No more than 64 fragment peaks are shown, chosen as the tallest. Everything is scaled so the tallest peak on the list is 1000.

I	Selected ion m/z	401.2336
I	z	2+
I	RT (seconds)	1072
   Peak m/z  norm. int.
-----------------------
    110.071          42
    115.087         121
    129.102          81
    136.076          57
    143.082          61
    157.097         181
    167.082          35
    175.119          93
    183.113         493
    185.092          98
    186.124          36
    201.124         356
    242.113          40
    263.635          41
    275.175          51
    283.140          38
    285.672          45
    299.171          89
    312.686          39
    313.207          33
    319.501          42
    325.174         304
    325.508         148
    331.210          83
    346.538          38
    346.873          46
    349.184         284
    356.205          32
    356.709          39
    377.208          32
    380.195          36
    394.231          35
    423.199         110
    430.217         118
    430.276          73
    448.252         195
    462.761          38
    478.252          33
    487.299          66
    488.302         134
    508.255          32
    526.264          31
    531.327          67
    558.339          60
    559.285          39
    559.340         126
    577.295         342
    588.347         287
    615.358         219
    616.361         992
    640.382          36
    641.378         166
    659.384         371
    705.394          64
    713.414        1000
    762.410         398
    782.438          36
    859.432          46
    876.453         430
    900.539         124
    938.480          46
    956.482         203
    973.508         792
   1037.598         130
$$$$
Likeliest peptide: AAAGTVVGR
How sure: very likely
Mods: none
Chemical formula: C33H60N12O11
Bonds covered: 6 of 8
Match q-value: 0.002
Marked peaks: 659.38: y7, 588.35: y6, 641.38: y7-H2O, 115.09: a2, 175.12: y1, 331.21: y3, 430.28: y4, 531.33: y5, 143.08: b2, 285.67: y6-H2O^2+, 356.71: y8-H2O^2+, 186.12: a3
Another precursor seems to contribute: EVPNGKEVSSR, 3+, precursor 401.21. Ions: 349.18: y3, 448.25: y4, 577.30: y5, 705.39: y6, 762.41: y7, 876.45: y8, 973.51: y9

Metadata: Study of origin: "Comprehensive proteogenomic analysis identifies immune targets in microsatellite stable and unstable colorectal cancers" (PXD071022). Species: Homo sapiens. Sample conditions: material: primary tumor tissue (colon); clinical group: colorectal adenocarcinoma; extract: HLA class I peptides (W6/32 immunoprecipitation). Which protease was used? None; the peptides were measured undigested. Instrument | Orbitrap Ascend.